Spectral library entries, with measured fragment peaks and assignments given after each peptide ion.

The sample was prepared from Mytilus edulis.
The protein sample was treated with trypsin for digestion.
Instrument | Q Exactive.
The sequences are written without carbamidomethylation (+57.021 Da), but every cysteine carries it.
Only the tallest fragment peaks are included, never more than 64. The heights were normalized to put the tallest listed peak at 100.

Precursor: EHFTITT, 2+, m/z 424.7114
60.045 7
69.070 4
70.065 77
72.081 32
74.060 84 immonium T
84.045 11 immonium E-H2O
84.081 26
86.097 100 immonium L/I
102.055 19 a1
110.071 44 immonium H
116.070 8
120.065 56 y1
120.080 19 immonium F
129.102 20
130.086 14
136.075 7
143.081 3
147.113 13
159.076 6
161.092 15
166.061 5
169.133 12
171.076 4
173.128 8
175.119 15
183.112 7
185.092 29
189.086 11
195.089 4
197.128 5
199.180 4
201.123 4
203.102 16 y2-H2O
221.104 9
221.111 8 y2
244.165 5
249.098 27 b2-H2O
249.122 4
250.079 3
251.150 3
253.092 8
260.196 6
267.108 34 b2
284.160 5
285.133 5
287.134 3
304.161 4
342.178 4
396.166 12 b3-H2O
408.667 14
414.176 22 b3
418.175 3
435.200 18
444.184 10
471.198 3
479.203 13
497.213 24 b4-H2O
515.223 13 b4
548.285 29
610.295 6 b5-H2O
620.203 4
661.368 18
730.388 5
748.403 7
Certainty: 99%

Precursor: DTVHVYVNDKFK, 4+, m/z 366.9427
102.055 7
104.053 10
110.071 90 immonium H
120.080 68 immonium F
126.054 8
129.102 100 y1-H2O
130.065 8
130.086 35 y1-NH3
136.075 61 immonium Y
140.070 12
143.118 13
144.065 26
147.112 44 y1
159.091 12
166.060 9
168.065 8
169.133 18
173.128 16
175.118 20
189.086 14 a2
203.102 24
209.139 21
215.138 10
217.134 10
219.149 11
220.107 8
223.155 8
226.118 7
231.096 7
235.142 23
237.133 37
244.165 13
245.129 9
251.149 13
263.137 7
293.169 12
294.180 17 y2
308.170 8
309.683 12
333.189 8
336.202 17 int VHV
338.180 13 y8+++
358.171 7 b6++
382.186 8
383.871 8 y9+++
400.197 12 int HVY
419.240 7
422.273 11 y3
448.274 9
457.237 12 y7++
488.281 27
493.249 7
499.263 10 int VHVY
537.302 17 y4
585.334 13
618.357 10
634.315 10 y5-NH3
635.351 15
645.386 10
651.342 24 y5
662.360 7
750.419 11 y6
755.434 7
913.468 8 y7
Certainty: 99%

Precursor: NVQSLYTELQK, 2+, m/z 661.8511
101.071 25 immonium Q
110.071 7
120.081 35
127.086 13
129.102 31 y1-H2O
130.086 14 y1-NH3
136.076 40 immonium Y
141.102 17
147.113 19 y1
167.081 7
169.097 18
175.119 8
183.112 7 int SL-H2O
185.092 7
186.123 100 a2
195.076 12
198.087 7 int QS-H2O
199.180 17
200.139 7 int VQ-CO
201.123 8 int SL
204.134 9
214.118 23 b2
216.097 7 int QS
218.150 8
227.175 10
228.134 8 int VQ
231.097 8 int TE
242.150 9 int LQ
257.160 7 y2-H2O
258.144 15 y2-NH3
259.074 19
275.171 11 y2
276.101 6
304.165 6
311.171 6
325.150 6 b3-NH3
332.160 34
342.176 8 b3
344.160 8
372.155 7
388.254 18 y3
394.161 7 int YTE
408.224 7
445.244 12
509.270 8
510.265 9
517.297 11 y4
546.292 8 y9-H2O++
558.257 6
576.259 7
618.345 26 y5
687.300 6
740.341 8
769.383 16
770.388 22
781.408 29 y6
894.490 12 y7
933.446 9
967.462 6
981.527 31 y8
1092.557 19 y9-NH3
1096.484 7
1097.530 8
1109.585 16 y9
Certainty: 99%

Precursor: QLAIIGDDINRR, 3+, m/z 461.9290
101.071 11 a1
102.055 6
104.053 17
110.071 34
112.087 12 immonium R-NH3
120.081 35
129.066 9
129.102 33
130.086 9
136.076 18
141.066 8
147.112 18
157.133 36 int LA-CO
159.092 10
160.078 9
169.132 7
170.117 19
173.128 9
175.119 45 y1
185.128 16 int LA
187.107 7
187.144 13
196.144 63
197.128 35
199.180 15
201.123 16
214.155 22 a2
224.139 18 b2-H2O
231.112 6
242.148 8 b2
253.092 6
260.196 7
279.677 63 y4++
295.175 15 b3-H2O
313.186 7 b3
337.190 51 y5++
359.028 41
381.250 8
408.259 10 b4-H2O
421.924 13
423.214 46 y7++
428.235 12 y3-NH3
429.089 10
436.750 6
455.924 24 precursor-H2O+++
479.756 100 y8++
536.298 32 y9++
541.323 11 y4-NH3
558.344 6 y4
571.817 83 y10++
587.292 18
628.356 8 y11++
656.345 11 y5-NH3
665.358 6
690.342 8
694.374 8 b7-NH3
784.391 6
785.391 7
791.387 14
802.400 7
828.396 33 y7-NH3
845.418 7 y7
941.479 13 y8-NH3
986.524 7
Certainty: 99%

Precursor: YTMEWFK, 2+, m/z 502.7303
70.066 6
72.081 6
74.060 2 immonium T
84.045 9 immonium E-H2O
84.081 13 immonium K-NH3
86.097 20
87.055 2
88.040 1
91.054 8
101.071 4
102.055 3 immonium E
104.053 5 immonium M
110.071 4
119.049 9
120.081 27 immonium F
129.102 20 y1-H2O
130.065 2
130.086 8 y1-NH3
136.075 100 immonium Y
147.044 1
147.113 14 y1
157.097 3
159.091 18 immonium W
175.119 3
183.112 1
192.102 30
200.138 3
201.123 7
202.085 4
205.100 5 int TM-CO
215.084 2 int TM-H2O
218.150 3
219.112 2
233.095 7 int TM
237.123 21 a2
247.107 2 b2-H2O
261.089 8 int ME
265.118 4 b2
276.171 2 y2-H2O
283.140 2
288.134 2 int EW-CO
289.132 1
294.181 18 y2
298.118 2 int EW-H2O
306.159 5 int WF-CO
316.129 4 int EW
334.153 2 int WF
362.137 7 int TME
381.211 4
388.716 3
391.196 1
447.168 7 int MEW
480.259 13 y3
494.298 2
520.222 2
548.216 2 int TMEW
591.293 4 y4-H2O
608.339 2
609.301 7 y4
679.379 3
740.341 14 y5
776.433 1
777.430 2
841.387 10 y6
Certainty: 99%